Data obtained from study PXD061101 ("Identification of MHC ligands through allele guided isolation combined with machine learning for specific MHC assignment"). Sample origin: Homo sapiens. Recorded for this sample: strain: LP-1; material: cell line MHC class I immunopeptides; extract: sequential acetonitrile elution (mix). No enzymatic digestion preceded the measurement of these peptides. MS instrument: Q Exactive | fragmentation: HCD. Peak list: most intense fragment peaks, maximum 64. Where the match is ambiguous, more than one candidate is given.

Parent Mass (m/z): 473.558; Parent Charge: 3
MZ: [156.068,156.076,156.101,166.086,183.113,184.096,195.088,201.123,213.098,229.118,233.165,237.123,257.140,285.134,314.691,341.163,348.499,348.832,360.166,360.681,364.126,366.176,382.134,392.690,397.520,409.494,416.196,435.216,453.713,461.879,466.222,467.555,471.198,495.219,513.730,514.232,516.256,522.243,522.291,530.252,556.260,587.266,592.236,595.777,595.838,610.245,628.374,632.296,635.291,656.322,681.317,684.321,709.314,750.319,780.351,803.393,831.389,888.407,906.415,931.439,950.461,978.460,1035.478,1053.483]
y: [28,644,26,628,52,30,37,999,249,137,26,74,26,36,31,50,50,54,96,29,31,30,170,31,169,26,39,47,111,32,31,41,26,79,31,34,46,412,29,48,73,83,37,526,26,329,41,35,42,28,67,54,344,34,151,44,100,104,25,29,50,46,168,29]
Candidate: DLFHRDFQFGH [secure, 99%]
PTMs: none | Elemental formula: C66H87N19O17 | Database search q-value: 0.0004 | Protein's organism: Homo sapiens | Neutral mass: 1417.652 Da | Stretches of unproven order: none
Fragment annotation: y1 at 156.076, y2 at 213.098, y3 at 360.166, y5 at 635.291, y6 at 750.319, y7 at 906.415, y7(2+) at 453.713, y8(2+) at 522.243, y8(3+) at 348.499, y9(2+) at 595.777, y9(3+) at 397.520, y10(3+) at 435.216, b2 at 229.118, b6(2+) at 392.690, b7 at 931.439, b7(2+) at 466.222, b8(2+) at 530.252, b10(2+) at 632.296, y2-H2O at 195.088, y4-NH3 at 471.198, y7-H2O at 888.407, y8-NH3(2+) at 513.730, y9-NH3(2+) at 587.266, a2 at 201.123, prec-H2O(3+) at 467.555, internal-FH-CO at 257.140, internal-FH at 285.134, internal-FHRD at 556.260, y8(3+) iso1 at 348.832, y8-NH3(2+) iso1 at 514.232